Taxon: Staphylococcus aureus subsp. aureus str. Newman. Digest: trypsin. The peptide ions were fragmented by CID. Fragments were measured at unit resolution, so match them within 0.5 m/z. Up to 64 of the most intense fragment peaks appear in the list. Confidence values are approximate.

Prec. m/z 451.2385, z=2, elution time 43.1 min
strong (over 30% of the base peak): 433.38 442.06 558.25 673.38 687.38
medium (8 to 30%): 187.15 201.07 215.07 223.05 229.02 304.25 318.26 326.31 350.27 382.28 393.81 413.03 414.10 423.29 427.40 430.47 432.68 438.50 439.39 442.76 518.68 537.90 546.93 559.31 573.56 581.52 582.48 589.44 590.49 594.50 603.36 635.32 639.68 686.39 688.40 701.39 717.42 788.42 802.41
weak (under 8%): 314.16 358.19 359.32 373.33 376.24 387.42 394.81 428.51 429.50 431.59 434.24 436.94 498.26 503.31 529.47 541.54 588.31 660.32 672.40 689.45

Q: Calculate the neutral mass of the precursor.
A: 900.462 Da, where the mass equals 2 times (m/z − 1.00728).

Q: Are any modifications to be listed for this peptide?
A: Yes (a heavy SILAC label on R7).

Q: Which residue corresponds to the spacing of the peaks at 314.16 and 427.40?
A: The step is 113.24; leucine or isoleucine (L/I) has residue mass 113.08 and matches it.

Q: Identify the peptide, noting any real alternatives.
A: ITEMIER[+10.0083]
Chance of being right: 99%

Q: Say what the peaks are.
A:
314.16 y2+
427.40 y3+
558.25 y4+
687.38 y5+
788.42 y6+
215.07 b2+
588.31 b5+
717.42 b6+
326.31 b3-H2O+
187.15 a2+
442.06 p-H2O++
559.31 y4+ M+1
688.40 y5+ M+1

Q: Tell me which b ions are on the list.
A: b2, b5 and b6.

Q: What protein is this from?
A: Bacilliredoxin SAV1514 (SAV1514, Q99TX9), residues 113 to 119.

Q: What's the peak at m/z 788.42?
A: The m/z 788.42 peak is y6+, meaning the last 6 residues (TEMIER), charge 1+.